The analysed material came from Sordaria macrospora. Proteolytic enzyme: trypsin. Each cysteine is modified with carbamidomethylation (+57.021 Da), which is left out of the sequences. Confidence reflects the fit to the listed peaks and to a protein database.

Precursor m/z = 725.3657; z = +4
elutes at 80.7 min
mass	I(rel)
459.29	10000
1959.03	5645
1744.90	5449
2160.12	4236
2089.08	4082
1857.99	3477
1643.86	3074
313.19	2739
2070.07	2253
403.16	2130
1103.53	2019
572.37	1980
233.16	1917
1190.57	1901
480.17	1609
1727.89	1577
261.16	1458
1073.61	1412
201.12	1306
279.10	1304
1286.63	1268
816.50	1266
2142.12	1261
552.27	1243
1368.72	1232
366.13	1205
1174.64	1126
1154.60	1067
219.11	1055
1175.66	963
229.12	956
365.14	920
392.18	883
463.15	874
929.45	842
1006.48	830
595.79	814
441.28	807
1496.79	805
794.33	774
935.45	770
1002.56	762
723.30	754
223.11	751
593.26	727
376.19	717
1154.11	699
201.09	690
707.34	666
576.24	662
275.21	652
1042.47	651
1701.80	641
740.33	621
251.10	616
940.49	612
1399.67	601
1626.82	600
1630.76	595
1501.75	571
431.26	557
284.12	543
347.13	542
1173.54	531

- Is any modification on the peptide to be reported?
  No, there is none to report.

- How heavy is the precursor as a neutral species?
  The value is 2897.434 Da, the product of (m/z − 1.00728) and 4.

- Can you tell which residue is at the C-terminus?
  Lysine (K).

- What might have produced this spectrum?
  1) NSYDLFAETLTFQGHTAADMLLPSKK (prob. 0.99)

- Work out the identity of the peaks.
  y(4) (459.29); y(18) (1959.03); y(16) (1744.90); y(17) (1857.99); y(15) (1643.86); int PSK (313.19); y(19)-H2O (2070.07); y(5) (572.37); int LF-CO (233.16); b(4) (480.17); y(16)-NH3 (1727.89); int LF (261.16); y(10) (1073.61); int DL-CO (201.12); int YD (279.10); y(7) (816.50); y(20)-NH3 (2142.12); y(13) (1368.72); int SYD (366.13); y(11) (1174.64); int FA (219.11); int DL (229.12); b(3) (365.14); int YDL (392.18); b(4)-NH3 (463.15); y(4)-H2O (441.28); y(14) (1496.79); b(7)-NH3 (794.33); y(9) (1002.56); b(6)-NH3 (723.30); int SY-CO (223.11); b(5) (593.26); int DLF (376.19); int AE (201.09); y(2) (275.21); b(6) (740.33); int SY (251.10); y(15)-NH3 (1626.82); b(3)-H2O (347.13)

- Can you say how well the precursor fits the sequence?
  From the calculated m/z, 725.3640, an error of +2.3 ppm follows.